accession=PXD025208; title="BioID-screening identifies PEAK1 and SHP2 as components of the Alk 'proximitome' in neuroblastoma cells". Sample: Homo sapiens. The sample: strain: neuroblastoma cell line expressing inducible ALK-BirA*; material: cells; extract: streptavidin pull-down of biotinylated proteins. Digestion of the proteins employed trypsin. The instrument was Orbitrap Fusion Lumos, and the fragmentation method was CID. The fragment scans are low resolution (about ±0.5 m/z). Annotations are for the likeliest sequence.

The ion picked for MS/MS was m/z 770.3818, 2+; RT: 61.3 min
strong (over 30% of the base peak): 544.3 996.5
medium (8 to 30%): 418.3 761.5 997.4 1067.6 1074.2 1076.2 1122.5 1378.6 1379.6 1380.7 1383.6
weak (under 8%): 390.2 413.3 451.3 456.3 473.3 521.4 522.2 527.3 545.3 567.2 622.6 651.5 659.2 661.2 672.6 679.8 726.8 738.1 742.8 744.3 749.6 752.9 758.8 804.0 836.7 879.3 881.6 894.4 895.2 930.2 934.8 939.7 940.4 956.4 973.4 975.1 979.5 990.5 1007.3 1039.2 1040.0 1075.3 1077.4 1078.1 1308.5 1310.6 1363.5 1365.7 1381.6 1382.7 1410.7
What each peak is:
390.2: a1
418.3: b1
456.3: y4-NH3
473.3: y4
527.3: y5-NH3
544.3: y5
545.3: y5 iso1
761.5: prec-H2O(2+)
881.6: b5
956.4: y9-NH3
973.4: y9
979.5: b6-NH3
996.5: b6
997.4: b6 iso1
1067.6: b7
1122.5: y10
1365.7: b10
Call: [+304.2071]-IC[+45.9877]NSLDAPNSR
Estimated confidence: high
Theoretical neutral mass: 1538.7506 Da
Precursor mass error: -1.0 ppm
Bond coverage: 6 of 10
Organism: Homo sapiens
Measured neutral mass: 1538.749 Da